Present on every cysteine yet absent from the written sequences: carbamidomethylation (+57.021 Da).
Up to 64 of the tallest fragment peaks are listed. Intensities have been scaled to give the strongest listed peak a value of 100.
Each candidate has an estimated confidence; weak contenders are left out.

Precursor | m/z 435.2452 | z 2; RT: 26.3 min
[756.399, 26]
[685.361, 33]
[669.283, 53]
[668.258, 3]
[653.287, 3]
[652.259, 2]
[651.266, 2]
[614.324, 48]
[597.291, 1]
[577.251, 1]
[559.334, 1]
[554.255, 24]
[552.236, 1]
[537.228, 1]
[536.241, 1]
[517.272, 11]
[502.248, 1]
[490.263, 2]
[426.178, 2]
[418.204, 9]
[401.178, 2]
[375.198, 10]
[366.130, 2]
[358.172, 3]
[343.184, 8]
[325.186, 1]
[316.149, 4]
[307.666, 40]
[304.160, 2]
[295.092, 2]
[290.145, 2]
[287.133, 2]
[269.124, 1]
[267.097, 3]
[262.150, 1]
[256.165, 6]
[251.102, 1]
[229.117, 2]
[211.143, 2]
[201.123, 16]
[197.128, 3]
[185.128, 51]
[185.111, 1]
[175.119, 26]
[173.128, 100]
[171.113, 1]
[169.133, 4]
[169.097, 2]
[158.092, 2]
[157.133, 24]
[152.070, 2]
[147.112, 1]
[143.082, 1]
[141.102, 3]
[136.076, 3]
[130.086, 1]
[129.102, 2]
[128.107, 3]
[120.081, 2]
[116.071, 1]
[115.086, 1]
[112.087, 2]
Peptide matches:
1. IAAPVQDR (prob. 99%)
Modified residues: none | Chemical formula: C37H64N12O12 | Theoretical neutral mass: 868.4767 Da | Precursor error: -0.9 ppm | Intensity explained: 53% | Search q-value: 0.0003
Peak annotations: imm. R-NH3 = 112.09, int(AA-CO) = 115.09, int(AP-CO) = 141.10, int(AA) = 143.08, a2 = 157.13, y1-NH3 = 158.09, int(AP) = 169.10, int(PV-CO) = 169.13, y1 = 175.12, b2 = 185.13, int(PV) = 197.13, b3 = 256.17, y2 = 290.15, y5²⁺ = 307.67, int(PVQ) = 325.19, y6²⁺ = 343.18, y3-NH3 = 401.18, y3 = 418.20, y4 = 517.27, y5 = 614.32, y6 = 685.36, y7 = 756.40

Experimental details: Derived from Marchantia polymorpha. Conditions of this sample: run type: fraction series; material: thallus with rhizoids; pooled conditions: Tak-1, Tak-2, Mpfer-1, Mpmri-1; extract: strong cation exchange fractionation; fraction: SCX fraction 5. Protease: trypsin. Instrument: Q Exactive Plus (fragmentation by HCD).